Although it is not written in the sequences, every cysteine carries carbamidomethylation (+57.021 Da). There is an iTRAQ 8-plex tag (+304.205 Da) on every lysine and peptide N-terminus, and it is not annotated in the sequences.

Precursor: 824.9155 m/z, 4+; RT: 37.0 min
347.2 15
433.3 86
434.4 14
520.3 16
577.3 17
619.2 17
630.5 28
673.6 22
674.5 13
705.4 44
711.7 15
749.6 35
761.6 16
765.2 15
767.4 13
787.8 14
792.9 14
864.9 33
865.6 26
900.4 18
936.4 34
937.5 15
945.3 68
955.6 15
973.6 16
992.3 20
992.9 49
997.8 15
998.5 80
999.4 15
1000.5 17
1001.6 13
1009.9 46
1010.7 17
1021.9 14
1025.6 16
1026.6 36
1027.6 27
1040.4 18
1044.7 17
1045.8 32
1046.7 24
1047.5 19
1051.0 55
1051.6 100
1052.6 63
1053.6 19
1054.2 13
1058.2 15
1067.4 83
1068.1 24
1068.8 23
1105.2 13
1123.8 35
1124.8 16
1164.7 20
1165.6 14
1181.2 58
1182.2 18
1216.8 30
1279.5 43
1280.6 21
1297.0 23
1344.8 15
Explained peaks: 767.4: y3, 765.2: y7 2+, 945.3: y10 2+, 630.5: y10 3+, 1009.9: y11 2+, 673.6: y11 3+, 1067.4: y12 2+, 1123.8: y13 2+, 749.6: y13 3+, 1181.2: y14 2+, 787.8: y14 3+, 1216.8: y15 2+, 1297.0: y16 2+, 955.6: y19 3+, 433.3: b1, 520.3: b2, 577.3: b3, 705.4: b4, 865.6: b5, 936.4: b6, 1051.6: b7, 1164.7: b8, 1279.5: b9, 1058.2: y12-H2O 2+, 864.9: y16 3+ or y9 2+, 434.4: b1 iso1, 937.5: b6 iso1, 1052.6: b7 iso1, 1165.6: b8 iso1, 1280.6: b9 iso1
Candidate peptides: {"QSGQCADIDECSLEEKACKR": "confident"}
Formula: C113[13C]21H226N39[15N]3O47S3; Calculated mass: 3295.6363 Da; Precursor mass error: -1.0 ppm; Explained intensity: 58%; Bond coverage: 12 of 19; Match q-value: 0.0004

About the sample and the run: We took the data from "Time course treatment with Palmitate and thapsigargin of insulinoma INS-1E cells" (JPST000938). Sample origin: Rattus rattus. Conditions of this sample: material: INS-1E insulinoma cells; strain: INS-1E. The proteins were cleaved with trypsin. Acquired on LTQ Orbitrap Velos with CID. Fragments were measured at unit resolution, so match them within 0.5 m/z.